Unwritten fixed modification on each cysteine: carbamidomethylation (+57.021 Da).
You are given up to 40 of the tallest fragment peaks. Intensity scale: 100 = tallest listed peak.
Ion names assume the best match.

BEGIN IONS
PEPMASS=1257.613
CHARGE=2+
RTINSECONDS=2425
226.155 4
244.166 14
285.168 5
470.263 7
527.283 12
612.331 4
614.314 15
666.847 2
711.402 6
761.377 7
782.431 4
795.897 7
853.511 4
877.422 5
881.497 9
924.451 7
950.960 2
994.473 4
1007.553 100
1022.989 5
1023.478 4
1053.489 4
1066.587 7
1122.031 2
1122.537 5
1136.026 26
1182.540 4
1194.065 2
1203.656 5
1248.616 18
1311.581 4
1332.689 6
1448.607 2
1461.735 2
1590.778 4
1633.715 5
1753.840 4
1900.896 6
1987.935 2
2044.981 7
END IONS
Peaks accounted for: 226.155 [y2-H2O] | 244.166 [y2] | 285.168 [b2] | 470.263 [y4] | 527.283 [y5] | 612.331 [b5] | 614.314 [y6] | 666.847 [b12++] | 711.402 [b6] | 761.377 [y7] | 782.431 [b7] | 795.897 [b14++] | 853.511 [a8] | 877.422 [b15++] | 881.497 [b8] | 924.451 [y8] | 950.960 [b16++] | 994.473 [b17++] | 1022.989 [b18++] | 1053.489 [y9] | 1066.587 [b10] | 1136.026 [b20++] | 1182.540 [y10] | 1203.656 [b11] | 1248.616 [prec-H2O++] | 1311.581 [y11] | 1332.689 [b12] | 1461.735 [b13] | 1590.778 [b14] | 1633.715 [y14] | 1753.840 [b15] | 1900.896 [b16] | 1987.935 [b17] | 2044.981 [b18]
Match: RQPVMVAVGQHEEEYFSGPEPK
Conf.: 99%
Modifications: none
Monoisotopic mass: 2513.2009 Da
Matched intensity: 66%
Bonds covered: 15 of 21
Protein: Polyunsaturated fatty acid lipoxygenase ALOX15 (ALOX15, P16050)
Protein positions: 599-620
Species: Homo sapiens

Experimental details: The material is from Homo sapiens. Proteolysis: trypsin. Fragmented using HCD.